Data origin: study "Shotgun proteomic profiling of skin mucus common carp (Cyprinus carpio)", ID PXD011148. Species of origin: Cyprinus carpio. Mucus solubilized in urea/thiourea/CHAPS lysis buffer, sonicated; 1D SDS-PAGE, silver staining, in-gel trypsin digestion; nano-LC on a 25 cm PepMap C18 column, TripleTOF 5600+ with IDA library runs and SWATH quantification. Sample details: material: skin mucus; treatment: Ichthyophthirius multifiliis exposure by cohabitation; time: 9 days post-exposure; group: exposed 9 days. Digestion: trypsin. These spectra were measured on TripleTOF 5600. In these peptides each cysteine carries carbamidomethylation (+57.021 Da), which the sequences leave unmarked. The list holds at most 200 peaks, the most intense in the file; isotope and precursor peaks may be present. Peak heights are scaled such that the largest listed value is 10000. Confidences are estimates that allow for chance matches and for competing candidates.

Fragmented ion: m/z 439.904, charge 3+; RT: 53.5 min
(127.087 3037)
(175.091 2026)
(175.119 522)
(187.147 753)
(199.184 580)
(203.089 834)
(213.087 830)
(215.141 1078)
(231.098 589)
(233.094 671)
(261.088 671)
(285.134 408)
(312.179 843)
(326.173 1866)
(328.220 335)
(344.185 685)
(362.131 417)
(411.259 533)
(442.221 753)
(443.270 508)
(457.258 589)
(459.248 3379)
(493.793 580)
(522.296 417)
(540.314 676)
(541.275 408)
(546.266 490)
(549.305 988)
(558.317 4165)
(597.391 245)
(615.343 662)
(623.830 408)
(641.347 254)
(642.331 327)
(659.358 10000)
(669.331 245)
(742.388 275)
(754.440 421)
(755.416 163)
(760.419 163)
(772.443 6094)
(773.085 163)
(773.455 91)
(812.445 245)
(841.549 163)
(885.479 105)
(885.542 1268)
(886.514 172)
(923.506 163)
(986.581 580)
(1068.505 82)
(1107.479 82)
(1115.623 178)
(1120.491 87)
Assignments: a2 = 175.09, y1 = 175.12, b2 = 203.09, int(ET-H2O) = 213.09, int(TL) = 215.14, int(ET) = 231.10, int(FH) = 285.13, y2 = 312.18, int(ETL-H2O) = 326.17, int(ETL) = 344.19, y3-NH3 = 442.22, y7++ = 443.27, y3 = 459.25, y8++ = 493.79, b5 = 546.27, y9-H2O++ = 549.31, y4 = 558.32, y10++ = 623.83, y5-H2O = 641.35, y5-NH3 = 642.33, y5 = 659.36, b7-H2O = 742.39, y6-H2O = 754.44, y6-NH3 = 755.42, y6 = 772.44, y7 = 885.54, y8 = 986.58, y9 = 1115.62
Suggested sequence: AMETLITVFHR
Match confidence: 99%
Mods: none; Formula: C59H96N16O16S; Bond coverage: 10 of 10; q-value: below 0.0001; Observed mass: 1316.690 Da